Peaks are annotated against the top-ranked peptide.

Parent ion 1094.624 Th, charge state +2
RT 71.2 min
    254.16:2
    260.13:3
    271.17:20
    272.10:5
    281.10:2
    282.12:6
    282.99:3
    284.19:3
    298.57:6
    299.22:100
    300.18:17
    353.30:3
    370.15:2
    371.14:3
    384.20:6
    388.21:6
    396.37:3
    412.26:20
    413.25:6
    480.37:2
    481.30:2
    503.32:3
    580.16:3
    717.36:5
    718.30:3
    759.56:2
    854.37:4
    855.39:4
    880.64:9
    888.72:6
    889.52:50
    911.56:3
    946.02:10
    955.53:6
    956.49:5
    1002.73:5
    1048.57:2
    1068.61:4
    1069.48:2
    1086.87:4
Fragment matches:
260.13,y2
271.17,a3
281.10,b3-H2O
282.12,b3-NH3
299.22,b3
371.14,y3-NH3
384.20,a4
388.21,y3
412.26,b4
413.25,b4 M+1
481.30,a5
503.32,y4
717.36,y6
718.30,y6 M+1
854.37,y7
946.02,y17(2+)
955.53,y8
1068.61,y9
1069.48,y9 M+1
Matches:
- NALIPAIAENLLTHTLDQIK: 0.99
Formula: C98H166N26O30; Theoretical neutral mass: 2187.2263 Da; Matched intensity: 60%; Bond coverage: 9 of 19

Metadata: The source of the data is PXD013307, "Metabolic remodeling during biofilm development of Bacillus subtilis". Material from Bacillus subtilis subsp. subtilis NCIB 3610 = ATCC 6051 = DSM 10 was analysed. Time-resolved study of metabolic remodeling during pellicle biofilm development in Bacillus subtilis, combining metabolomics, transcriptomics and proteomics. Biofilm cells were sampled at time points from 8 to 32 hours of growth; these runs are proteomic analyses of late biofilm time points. The sample: strain: NCIB 3610; material: pellicle biofilm cells; time: 28 h. The protease here was trypsin. How were the ions fragmented? By HCD. MS2 resolution: low (0.5 m/z tolerance).